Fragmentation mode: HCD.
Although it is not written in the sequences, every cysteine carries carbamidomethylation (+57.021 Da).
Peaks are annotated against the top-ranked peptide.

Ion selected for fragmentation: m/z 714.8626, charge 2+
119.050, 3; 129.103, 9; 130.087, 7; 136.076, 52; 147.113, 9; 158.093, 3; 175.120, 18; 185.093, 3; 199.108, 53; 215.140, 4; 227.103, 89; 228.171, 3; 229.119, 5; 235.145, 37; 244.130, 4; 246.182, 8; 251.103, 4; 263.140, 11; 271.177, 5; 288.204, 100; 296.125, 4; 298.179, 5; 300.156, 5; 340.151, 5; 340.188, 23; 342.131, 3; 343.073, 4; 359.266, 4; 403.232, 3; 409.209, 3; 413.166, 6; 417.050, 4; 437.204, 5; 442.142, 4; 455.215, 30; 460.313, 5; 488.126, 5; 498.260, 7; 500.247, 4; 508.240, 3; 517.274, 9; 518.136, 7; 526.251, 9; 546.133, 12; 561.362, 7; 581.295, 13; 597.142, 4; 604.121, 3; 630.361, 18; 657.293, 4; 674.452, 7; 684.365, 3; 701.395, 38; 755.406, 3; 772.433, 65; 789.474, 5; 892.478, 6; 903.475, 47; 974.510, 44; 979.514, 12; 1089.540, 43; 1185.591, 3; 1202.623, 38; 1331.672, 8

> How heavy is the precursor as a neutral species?
Using (m/z − 1.00728) × 2, the mass is 1427.711 Da.

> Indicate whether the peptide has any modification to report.
None.

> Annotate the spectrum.
288.204 (y2), 227.103 (b2), 772.433 (y7), 199.108 (a2), 903.475 (y8), 974.510 (y9), 1089.540 (y10), 701.395 (y6), 1202.623 (y11), 455.215 (b4), 340.188 (b3), 630.361 (y5), 175.120 (y1), 526.251 (b5), 517.274 (y4), 1331.672 (y12), 498.260 (a5), 437.204 (b4-H2O), 229.119 (internal LD), 271.177 (y2-NH3), 300.156 (internal LDA), 657.293 (b6), 500.247 (y4-NH3), 1185.591 (y11-NH3), 158.093 (y1-NH3), 403.232 (y3), 508.240 (b5-H2O), 684.365 (y6-NH3), 755.406 (y7-NH3)

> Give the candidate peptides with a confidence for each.
1. PELDAMAALNDIR	99%

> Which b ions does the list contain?
b2, b3, b4, b5 and b6.

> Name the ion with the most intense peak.
m/z 288.204 is y2: the last 2 residues (IR), charge 1+.